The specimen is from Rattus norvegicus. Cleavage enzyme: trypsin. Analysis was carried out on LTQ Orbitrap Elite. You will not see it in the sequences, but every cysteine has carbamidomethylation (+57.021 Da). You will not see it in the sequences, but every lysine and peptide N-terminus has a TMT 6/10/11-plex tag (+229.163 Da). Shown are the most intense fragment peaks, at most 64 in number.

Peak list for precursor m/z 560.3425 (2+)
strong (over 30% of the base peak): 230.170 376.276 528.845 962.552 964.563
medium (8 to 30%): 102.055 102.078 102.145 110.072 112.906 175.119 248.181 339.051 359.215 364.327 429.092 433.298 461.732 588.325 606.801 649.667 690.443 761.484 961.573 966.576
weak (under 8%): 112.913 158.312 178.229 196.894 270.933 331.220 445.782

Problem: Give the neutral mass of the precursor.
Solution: The neutral mass is 1118.670 Da, from (m/z − 1.00728) × 2.

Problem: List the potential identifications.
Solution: EAGTVGK (secure)

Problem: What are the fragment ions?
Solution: 376.276 [y1], 433.298 [y2], 690.443 [y5], 761.484 [y6], 359.215 [b1], 588.325 [b4], 331.220 [a1], 102.055 [imm. E], 230.170 [intact tag]

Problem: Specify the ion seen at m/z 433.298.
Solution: You are looking at y2 at m/z 433.298, which corresponds to the last 2 residues (GK), charge 1+.

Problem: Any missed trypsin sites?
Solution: No missed sites.

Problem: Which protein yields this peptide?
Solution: protein-ribulosamine 3-kinase (Fn3krp, F7F739), residues 650 to 656.

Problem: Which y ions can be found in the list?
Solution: y1, y2, y5 and y6.